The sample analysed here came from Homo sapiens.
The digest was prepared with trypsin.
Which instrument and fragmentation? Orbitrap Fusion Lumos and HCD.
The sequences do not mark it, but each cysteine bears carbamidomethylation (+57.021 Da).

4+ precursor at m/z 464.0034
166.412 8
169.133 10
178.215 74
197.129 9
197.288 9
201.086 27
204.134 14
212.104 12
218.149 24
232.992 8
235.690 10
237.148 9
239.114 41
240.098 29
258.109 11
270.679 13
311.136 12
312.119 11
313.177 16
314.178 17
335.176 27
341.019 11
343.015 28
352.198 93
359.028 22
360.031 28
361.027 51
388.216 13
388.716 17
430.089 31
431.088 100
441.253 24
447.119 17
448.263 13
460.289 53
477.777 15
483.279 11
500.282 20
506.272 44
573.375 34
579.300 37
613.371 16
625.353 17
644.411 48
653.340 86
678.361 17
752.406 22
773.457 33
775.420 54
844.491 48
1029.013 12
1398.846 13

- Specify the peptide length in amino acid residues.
  Number of residues: 16.

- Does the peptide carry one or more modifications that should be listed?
  Yes; a diglycine remnant of ubiquitin on K14.

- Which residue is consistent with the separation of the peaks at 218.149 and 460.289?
  The step is 242.140; lysine (K) with a diglycine remnant of ubiquitin has residue mass 242.138 and matches it.

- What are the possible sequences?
  THLPGFVEQAEALK[GG]AK (confidence 99%)

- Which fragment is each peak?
  218.15: y2+, 460.29: y3+, 573.38: y4+, 644.41: y5+, 773.46: y6+, 844.49: y7+, 239.11: b2+, 352.20: b3+, 506.27: b5+, 653.34: b6+, 752.41: b7+, 477.78: y8-H2O++

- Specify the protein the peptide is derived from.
  Peroxiredoxin-5, mitochondrial (PRDX5, P30044), residues 103 to 118.